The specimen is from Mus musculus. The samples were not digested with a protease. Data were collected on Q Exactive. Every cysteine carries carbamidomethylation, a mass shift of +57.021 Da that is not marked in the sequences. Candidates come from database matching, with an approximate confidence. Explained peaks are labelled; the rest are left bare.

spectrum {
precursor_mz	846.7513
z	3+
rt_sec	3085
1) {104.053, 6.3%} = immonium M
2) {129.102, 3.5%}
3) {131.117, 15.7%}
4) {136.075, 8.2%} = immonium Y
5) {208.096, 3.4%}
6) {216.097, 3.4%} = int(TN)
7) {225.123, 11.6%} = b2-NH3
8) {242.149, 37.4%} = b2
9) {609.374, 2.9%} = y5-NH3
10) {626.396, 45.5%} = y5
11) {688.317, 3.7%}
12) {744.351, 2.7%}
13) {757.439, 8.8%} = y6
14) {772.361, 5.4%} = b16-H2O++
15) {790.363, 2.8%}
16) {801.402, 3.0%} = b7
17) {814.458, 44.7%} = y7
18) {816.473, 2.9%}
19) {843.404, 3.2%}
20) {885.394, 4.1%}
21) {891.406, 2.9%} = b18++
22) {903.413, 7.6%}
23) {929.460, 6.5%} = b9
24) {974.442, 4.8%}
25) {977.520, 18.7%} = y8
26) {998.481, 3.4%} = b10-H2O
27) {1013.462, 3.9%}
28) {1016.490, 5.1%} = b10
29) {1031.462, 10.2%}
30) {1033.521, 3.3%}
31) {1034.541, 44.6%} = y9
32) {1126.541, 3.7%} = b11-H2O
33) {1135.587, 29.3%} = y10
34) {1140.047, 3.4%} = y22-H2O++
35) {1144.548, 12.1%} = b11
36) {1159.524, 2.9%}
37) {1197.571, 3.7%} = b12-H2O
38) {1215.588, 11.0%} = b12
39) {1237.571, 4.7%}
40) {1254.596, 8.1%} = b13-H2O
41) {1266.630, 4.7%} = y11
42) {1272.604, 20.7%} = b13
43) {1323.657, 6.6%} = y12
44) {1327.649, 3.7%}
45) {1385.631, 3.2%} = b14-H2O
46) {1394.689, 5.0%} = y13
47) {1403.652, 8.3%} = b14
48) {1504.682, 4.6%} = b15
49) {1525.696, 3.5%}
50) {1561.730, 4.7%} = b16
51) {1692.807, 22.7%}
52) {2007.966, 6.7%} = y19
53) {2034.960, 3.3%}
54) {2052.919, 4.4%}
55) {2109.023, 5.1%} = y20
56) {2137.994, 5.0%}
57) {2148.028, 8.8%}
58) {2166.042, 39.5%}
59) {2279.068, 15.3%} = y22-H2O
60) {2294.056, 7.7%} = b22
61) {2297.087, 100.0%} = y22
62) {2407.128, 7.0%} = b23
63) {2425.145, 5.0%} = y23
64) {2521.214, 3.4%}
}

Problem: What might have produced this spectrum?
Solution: {"LQMGTNRGASQAGMTGYGMPRQIL": 0.99}

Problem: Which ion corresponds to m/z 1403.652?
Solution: At m/z 1403.652: b14, corresponding to the first 14 residues (LQMGTNRGASQAGM), charge 1+.

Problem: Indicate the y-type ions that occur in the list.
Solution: y5, y6, y7, y8, y9, y10, y11, y12, y13, y19, y20, y22 and y23.

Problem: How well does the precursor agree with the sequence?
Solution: Calc. m/z 846.7506, error +0.8 ppm.